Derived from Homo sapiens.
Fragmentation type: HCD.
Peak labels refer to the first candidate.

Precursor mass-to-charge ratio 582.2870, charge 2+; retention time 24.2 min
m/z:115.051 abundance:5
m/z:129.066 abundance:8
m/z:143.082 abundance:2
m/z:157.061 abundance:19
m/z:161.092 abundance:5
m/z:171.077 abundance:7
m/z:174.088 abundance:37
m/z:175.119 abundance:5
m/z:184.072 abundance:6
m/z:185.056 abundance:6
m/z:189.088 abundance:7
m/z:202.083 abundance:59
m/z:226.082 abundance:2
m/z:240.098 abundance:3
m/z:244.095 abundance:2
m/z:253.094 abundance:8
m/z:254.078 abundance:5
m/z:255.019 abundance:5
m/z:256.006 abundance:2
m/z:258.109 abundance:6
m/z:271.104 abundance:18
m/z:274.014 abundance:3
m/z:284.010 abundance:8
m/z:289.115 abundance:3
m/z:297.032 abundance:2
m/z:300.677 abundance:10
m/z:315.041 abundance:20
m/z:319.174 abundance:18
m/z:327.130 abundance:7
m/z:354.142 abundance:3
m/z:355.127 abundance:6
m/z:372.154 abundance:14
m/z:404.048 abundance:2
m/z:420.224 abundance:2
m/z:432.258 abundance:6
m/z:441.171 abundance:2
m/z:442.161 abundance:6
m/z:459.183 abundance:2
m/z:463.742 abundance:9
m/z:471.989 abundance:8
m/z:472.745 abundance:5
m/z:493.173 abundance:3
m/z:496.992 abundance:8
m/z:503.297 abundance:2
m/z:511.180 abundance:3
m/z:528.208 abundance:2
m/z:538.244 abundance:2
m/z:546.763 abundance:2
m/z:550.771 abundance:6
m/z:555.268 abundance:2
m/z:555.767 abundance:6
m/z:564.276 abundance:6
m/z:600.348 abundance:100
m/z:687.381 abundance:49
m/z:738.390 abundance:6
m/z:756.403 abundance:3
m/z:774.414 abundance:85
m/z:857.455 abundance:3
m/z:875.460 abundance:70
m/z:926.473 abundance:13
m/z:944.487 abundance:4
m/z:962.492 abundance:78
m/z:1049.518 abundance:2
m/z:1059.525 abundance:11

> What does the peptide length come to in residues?
It contains 12 residues.

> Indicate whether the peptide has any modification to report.
No reportable modification.

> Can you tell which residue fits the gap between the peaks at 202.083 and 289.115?
Gap 87.032: serine (S), residue mass 87.032.

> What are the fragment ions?
y1+ 175.119, y3+ 319.174, y4+ 432.258, y5+ 503.297, y6+ 600.348, y6++ 300.677, y7+ 687.381, y8+ 774.414, y9+ 875.460, y10+ 962.492, y11+ 1049.518, b2+ 202.083, b3+ 289.115, y8-H2O+ 756.403, y9-H2O+ 857.455, y10-H2O+ 944.487, y10-H2O++ 472.745, b2-H2O+ 184.072, b2-NH3+ 185.056, b3-H2O+ 271.104, b4-H2O+ 372.154, b5-H2O+ 459.183, a2+ 174.088, internal ST-CO 161.092, internal ST-H2O 171.077, internal ST 189.088

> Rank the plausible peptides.
#1 NSSTSSPALGSR: 99%